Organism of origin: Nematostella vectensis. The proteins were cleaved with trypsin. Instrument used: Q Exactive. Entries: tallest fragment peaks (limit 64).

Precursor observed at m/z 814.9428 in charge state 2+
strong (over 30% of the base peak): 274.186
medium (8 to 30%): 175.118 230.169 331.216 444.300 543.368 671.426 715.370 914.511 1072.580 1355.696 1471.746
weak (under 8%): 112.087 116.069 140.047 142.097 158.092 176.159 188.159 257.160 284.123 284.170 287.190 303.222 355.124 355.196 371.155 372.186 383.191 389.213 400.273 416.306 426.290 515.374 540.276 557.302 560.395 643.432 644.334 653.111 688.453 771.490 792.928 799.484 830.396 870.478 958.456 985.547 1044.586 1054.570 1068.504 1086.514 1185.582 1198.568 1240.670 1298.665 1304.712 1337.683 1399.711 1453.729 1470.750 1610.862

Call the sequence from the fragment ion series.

The precursor sits at m/z 814.9428 with charge 2+, so the neutral mass is 1627.871 Da.

y ions: C-terminus first, starting mass water plus a proton (19.018):
y1 175.118: +156.100 = R
y2 274.186: +99.068 = V
y3 389.213: +115.027 = D
y5 557.302: +168.089 = a mass that would fit A + P
y6 644.334: +87.032 = S
y7 715.370: +71.036 = A
y8 830.396: +115.026 = D
y9 958.456: +128.060 = Q
y10 1086.514: +128.058 = Q
y11 1185.582: +99.068 = V
y12 1298.665: +113.083 = L/I
Last y ion to whole peptide (MH+): 330.21 = T with the terminal +229.16

b-ion series, N-terminus onward, starting at 1.007 (a proton):
b1 331.216: +330.209 = T with the terminal +229.16
b2 444.300: +113.084 = L/I
b3 543.368: +99.068 = V
b4 671.426: +128.058 = Q
b5 799.484: +128.058 = Q
b6 914.511: +115.027 = D
b7 985.547: +71.036 = A
b8 1072.580: +87.033 = S
b10 1240.670: +168.090 = a mass that would fit A + P
b11 1355.696: +115.026 = D
From the last b ion to the whole peptide (MH+ - H2O): 255.17 = a mass that would fit R + V

The steps fix [+229.1629]-TLVQQDAS{168.090}DVR, where a mass stands for residues that they leave open. L = Leu or Ile.

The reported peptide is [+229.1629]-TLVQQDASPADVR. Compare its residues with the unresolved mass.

168.090 = PA (calculated 168.090)
Whole peptide: calculated 1627.873 Da, measured 1627.871.

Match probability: 99%
Fragment assignments: 274.186 = y(2); 715.370 = y(7); 444.300 = b(2); 175.118 = y(1); 914.511 = b(6); 543.368 = b(3); 1355.696 = b(11); 331.216 = b(1); 230.169 = intact tag; 1072.580 = b(8); 671.426 = b(4); 985.547 = b(7); 1086.514 = y(10); 284.123 = internal PAD; 1185.582 = y(11); 1298.665 = y(12); 799.484 = b(5); 303.222 = a(1); 257.160 = y(2)-NH3; 557.302 = y(5); 416.306 = a(2); 540.276 = y(5)-NH3; 958.456 = y(9); 515.374 = a(3); 830.396 = y(8); 158.092 = y(1)-NH3; 1054.570 = b(8)-H2O; 1044.586 = a(8); 644.334 = y(6); 426.290 = b(2)-H2O; 383.191 = internal PADV; 372.186 = y(3)-NH3; 371.155 = internal DASP; 389.213 = y(3); 643.432 = a(4); 1068.504 = y(10)-H2O; 112.087 = R-NH3 immonium; 1240.670 = b(10); 1337.683 = b(11)-H2O; 771.490 = a(5)